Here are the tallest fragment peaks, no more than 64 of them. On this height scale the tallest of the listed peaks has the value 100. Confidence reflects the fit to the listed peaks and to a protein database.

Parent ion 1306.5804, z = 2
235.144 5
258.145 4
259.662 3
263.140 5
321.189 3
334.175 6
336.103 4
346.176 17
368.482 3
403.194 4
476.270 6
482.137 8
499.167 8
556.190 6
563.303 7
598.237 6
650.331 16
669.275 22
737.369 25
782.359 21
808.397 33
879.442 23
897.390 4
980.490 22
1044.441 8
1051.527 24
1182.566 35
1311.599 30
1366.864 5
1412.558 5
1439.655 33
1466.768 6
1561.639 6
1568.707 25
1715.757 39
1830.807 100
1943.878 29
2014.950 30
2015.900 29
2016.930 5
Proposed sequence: LC[+119.0041]YVALDFEQEMATAASSSSLEK
Chance of being right: 40%
Assignments:
476.270 → y4
563.303 → y5
650.331 → y6
737.369 → y7
808.397 → y8
879.442 → y9
980.490 → y10
1051.527 → y11
1182.566 → y12
1311.599 → y13
1439.655 → y14
1568.707 → y15
1715.757 → y16
1830.807 → y17
1943.878 → y18
2014.950 → y19
336.103 → b2
499.167 → b3
598.237 → b4
669.275 → b5
782.359 → b6
897.390 → b7
1044.441 → b8
1561.639 → b12
258.145 → y2-H2O
235.144 → int(YV-CO)
263.140 → int(YV)
334.175 → int(YVA)
556.190 → int(C[+119.0041]YVA)

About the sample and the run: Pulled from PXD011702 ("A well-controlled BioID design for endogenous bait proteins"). Sample species: Homo sapiens. Recorded for this sample: strain: HCT116; material: cells; treatment: doxorubicin and biotin; dose: doxorubicin 1 µM; biotin 50 µM; time: 24 h; medium: McCoy's 5A with dialyzed FBS; extract: streptavidin enrichment of biotinylated proteins. Enzymatic digestion was performed using trypsin. Recorded on Q Exactive. Peaks come from MaxQuant's processed lists, in which most multiply charged fragments are given as 1+.